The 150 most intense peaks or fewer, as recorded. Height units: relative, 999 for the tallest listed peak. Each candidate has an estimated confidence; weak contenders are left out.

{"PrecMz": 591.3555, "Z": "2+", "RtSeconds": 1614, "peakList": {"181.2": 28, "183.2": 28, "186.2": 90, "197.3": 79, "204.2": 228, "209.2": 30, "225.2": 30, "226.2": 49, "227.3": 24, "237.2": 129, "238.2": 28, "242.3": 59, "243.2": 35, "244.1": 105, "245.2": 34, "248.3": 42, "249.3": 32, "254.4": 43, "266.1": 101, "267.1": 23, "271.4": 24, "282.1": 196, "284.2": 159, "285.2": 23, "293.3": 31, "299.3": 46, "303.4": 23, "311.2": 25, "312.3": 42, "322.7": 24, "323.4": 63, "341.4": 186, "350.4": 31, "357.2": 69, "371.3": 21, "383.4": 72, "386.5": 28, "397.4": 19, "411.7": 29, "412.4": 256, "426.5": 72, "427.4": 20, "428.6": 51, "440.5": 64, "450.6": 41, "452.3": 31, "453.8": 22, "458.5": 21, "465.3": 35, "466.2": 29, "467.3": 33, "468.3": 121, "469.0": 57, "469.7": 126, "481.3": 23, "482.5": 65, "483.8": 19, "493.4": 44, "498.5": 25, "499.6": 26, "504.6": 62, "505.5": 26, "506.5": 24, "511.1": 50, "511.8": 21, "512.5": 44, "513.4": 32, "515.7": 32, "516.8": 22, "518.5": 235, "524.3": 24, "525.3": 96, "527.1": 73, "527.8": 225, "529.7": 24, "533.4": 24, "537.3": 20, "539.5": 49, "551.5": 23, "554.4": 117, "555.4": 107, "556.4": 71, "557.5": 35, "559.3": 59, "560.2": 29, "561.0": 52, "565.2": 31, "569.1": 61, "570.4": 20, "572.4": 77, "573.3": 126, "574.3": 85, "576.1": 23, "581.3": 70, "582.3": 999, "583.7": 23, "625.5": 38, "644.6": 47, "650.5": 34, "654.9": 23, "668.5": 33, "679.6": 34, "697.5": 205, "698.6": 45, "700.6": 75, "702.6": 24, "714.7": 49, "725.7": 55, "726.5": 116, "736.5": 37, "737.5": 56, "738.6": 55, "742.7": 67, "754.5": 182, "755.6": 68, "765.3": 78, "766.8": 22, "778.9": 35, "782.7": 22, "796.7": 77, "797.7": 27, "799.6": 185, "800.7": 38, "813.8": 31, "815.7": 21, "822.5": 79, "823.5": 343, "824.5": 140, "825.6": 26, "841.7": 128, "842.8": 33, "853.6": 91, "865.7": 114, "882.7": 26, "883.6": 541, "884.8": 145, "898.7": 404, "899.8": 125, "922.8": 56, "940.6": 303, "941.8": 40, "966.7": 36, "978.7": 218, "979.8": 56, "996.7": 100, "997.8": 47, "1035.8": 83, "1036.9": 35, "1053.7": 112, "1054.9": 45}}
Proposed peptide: (cam)-KLSVSQVVHK (confidence 50%); alternatively K(cam)LSVSQVVHK (confidence 20%)
The doubt is over which residue is modified.
Neutral mass: 1180.696 Da
Identified fragments (best match):
186.2,b(1)
284.2,y(2)
299.3,b(2)
383.4,y(3)
468.3,b(4)-NH3
482.5,y(4)
518.5,b(9)(2+)
554.4,b(5)-H2O
572.4,b(5)
582.3,prec-H2O(2+)
697.5,y(6)
698.6,y(6) M+1
799.6,b(7)
800.7,b(7) M+1
883.6,y(8)
884.8,y(8) M+1
898.7,b(8)
899.8,b(8) M+1
996.7,y(9)
997.8,y(9) M+1
1035.8,b(9)
1036.9,b(9) M+1

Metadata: The analysed material came from Mus musculus. Experimental condition: strain: C57BL/6J; material: soleus muscle; treatment: spaceflight. The digest was prepared with trypsin. The instrument in this experiment was LTQ Orbitrap Elite. Fragment m/z values are accurate only to about 0.5.